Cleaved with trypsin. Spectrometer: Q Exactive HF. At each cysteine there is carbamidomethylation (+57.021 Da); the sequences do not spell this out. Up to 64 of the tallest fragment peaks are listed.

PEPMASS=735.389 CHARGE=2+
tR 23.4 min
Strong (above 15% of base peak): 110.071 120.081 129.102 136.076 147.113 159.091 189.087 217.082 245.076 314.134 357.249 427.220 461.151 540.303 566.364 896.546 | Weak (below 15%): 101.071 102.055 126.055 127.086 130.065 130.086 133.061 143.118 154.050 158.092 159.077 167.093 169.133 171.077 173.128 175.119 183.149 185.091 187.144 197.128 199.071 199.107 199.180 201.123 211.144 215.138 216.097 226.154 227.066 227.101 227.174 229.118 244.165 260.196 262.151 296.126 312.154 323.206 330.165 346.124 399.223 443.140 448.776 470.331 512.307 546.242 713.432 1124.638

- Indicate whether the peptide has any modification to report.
  Modifications to report: none.

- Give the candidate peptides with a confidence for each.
  1. SEEDIPSELIPLK - confident, 99%

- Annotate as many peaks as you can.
  357.249: y3; 896.546: y8; 217.082: b2; 427.220: internal IPSE; 461.151: b4; 189.087: a2; 540.303: internal PSELI; 129.102: y1-H2O; 147.113: y1; 314.134: internal PSE; 245.076: internal ED; 346.124: b3; 201.123: internal DI-CO; 102.055: imm. E; 183.149: internal IP-CO; 443.140: b4-H2O; 211.144: internal IP; 199.071: b2-H2O; 448.776: y8++; 470.331: y4; 130.086: y1-NH3; 260.196: y2; 330.165: internal SEL; 199.180: internal LI-CO; 229.118: internal DI; 312.154: internal SEL-H2O; 296.126: internal PSE-H2O; 185.091: internal PS; 227.066: internal ED-H2O; 227.174: internal LI

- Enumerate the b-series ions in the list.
  b2, b3 and b4.

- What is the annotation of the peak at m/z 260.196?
  m/z 260.196 corresponds to y2, i.e. the last 2 residues (LK), charge 1+.